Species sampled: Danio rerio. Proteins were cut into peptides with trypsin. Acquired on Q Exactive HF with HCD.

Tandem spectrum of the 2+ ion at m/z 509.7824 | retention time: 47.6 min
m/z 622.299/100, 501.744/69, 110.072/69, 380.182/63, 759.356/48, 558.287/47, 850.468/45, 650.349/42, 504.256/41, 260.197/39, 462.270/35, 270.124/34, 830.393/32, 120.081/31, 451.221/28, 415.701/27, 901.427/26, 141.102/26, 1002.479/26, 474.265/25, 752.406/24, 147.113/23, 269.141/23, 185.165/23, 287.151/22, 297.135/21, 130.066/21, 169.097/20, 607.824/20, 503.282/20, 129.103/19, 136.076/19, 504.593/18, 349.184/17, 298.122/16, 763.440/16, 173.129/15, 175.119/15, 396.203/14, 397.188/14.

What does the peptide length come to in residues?
It has 10 residues.

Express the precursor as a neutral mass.
It is 1017.550 Da, since (m/z − 1.00728) × 2 gives that value.

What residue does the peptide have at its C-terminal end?
Lysine, K.

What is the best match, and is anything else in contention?
APSLFGADIK [high]

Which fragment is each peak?
120.081 is immonium F | 129.103 is y1-H2O | 141.102 is a2 | 147.113 is y1 | 169.097 is b2 | 260.197 is y2 | 474.265 is y9 2+ | 503.282 is y5 | 650.349 is y6 | 763.440 is y7 | 850.468 is y8

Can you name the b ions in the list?
b2.

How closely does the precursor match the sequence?
Referenced to the computed m/z of 509.7820, the error is +0.7 ppm.